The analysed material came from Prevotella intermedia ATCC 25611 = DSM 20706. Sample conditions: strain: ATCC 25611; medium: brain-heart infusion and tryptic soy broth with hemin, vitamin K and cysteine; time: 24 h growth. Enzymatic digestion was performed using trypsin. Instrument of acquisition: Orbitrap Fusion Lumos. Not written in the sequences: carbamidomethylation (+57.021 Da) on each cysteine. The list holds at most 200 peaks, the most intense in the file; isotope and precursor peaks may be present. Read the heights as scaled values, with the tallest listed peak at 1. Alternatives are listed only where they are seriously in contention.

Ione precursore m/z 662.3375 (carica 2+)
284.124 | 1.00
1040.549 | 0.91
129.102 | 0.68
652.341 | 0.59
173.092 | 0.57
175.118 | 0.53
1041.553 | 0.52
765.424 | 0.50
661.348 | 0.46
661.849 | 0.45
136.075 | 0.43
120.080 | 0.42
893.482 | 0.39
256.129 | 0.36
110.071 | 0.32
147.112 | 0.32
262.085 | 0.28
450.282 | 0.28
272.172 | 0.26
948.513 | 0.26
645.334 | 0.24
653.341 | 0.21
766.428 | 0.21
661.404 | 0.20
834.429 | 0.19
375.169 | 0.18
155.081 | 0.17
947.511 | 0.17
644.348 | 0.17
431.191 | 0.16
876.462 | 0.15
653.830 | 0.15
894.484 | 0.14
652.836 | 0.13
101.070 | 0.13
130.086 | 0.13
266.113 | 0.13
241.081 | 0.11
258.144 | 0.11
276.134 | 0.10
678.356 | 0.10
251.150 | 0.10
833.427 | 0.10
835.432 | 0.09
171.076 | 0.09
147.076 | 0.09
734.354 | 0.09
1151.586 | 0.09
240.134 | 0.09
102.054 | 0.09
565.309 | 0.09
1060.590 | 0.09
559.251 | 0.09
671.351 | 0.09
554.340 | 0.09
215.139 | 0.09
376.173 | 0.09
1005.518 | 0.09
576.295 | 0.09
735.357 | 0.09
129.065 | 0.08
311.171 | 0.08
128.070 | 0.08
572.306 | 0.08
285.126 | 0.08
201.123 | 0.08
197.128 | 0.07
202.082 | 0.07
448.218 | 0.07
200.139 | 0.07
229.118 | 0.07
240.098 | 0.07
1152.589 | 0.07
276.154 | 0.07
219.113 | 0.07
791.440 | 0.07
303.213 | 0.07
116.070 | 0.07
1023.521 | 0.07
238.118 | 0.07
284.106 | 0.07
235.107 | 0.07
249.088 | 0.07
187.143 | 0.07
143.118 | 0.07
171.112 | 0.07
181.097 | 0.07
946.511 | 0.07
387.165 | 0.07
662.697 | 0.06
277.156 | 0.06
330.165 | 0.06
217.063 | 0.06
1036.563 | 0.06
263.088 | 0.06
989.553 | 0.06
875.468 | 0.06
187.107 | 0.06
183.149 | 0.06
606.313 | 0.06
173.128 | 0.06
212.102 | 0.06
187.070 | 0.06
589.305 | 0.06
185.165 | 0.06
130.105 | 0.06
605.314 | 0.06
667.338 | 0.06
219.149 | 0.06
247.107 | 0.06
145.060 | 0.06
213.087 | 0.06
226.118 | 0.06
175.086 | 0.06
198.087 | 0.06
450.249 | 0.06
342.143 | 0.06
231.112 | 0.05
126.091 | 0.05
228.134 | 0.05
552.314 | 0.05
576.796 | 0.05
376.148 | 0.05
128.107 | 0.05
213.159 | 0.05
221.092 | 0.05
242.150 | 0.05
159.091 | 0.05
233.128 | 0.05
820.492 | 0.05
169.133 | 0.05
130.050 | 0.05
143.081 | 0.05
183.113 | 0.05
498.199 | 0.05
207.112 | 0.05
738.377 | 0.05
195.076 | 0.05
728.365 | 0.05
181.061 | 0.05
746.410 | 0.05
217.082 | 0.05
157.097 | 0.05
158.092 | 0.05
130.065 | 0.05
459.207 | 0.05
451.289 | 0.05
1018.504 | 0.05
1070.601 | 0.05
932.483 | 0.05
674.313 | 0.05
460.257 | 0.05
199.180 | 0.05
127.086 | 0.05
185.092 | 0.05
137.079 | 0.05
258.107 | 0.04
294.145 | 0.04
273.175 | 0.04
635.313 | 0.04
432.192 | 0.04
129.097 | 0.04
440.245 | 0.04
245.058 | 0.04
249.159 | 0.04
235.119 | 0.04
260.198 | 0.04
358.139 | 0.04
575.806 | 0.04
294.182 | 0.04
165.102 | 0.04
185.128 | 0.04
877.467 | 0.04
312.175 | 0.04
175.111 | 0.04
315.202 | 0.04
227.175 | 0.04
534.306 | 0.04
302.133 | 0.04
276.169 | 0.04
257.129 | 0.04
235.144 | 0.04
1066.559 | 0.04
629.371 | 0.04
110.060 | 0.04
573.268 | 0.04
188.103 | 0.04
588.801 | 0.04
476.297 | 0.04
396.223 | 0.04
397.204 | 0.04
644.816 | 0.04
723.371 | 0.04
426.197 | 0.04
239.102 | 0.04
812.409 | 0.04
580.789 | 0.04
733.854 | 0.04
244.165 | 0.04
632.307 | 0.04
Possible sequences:
* [Delta:H(2)C(2)]-EQFQLSDFKR (0.90)
Error: -1.1 ppm; Share of listed intensity explained: 38%; Cleavages seen: 8 of 9; Protein match: Small ribosomal subunit protein uS10 (rpsJ, A0A0H5B636); Organism: Prevotella intermedia; Neutral mass: 1322.660 Da
Assignments: 101.070 (imm. Q) | 102.054 (imm. E) | 120.080 (imm. F) | 128.070 (a1) | 158.092 (y1-17) | 173.128 (LS-28 internal) | 175.118 (y1) | 183.113 (LS-18 internal) | 201.123 (LS internal) | 242.150 (QL internal) | 256.129 (a2) | 266.113 (b2-18) | 276.134 (QF internal) | 276.169 (FK internal) | 284.124 (b2) | 285.126 (b2+i) | 303.213 (y2) | 431.191 (b3) | 432.192 (b3+i) | 450.282 (y3) | 451.289 (y3+i) | 559.251 (b4) | 565.309 (y4) | 575.806 (y9-18^2) | 576.295 (y9-17^2) | 576.796 (y9-17^2+i) | 635.313 (y5-17) | 652.341 (y5) | 653.341 (y5+i) | 653.830 (precursor-17^2) | 765.424 (y6) | 766.428 (y6+i) | 875.468 (y7-18) | 876.462 (y7-17) | 877.467 (y7-17+i) | 893.482 (y7) | 894.484 (y7+i) | 1023.521 (y8-17) | 1040.549 (y8) | 1041.553 (y8+i) | 1151.586 (y9-17) | 1152.589 (y9-17+i)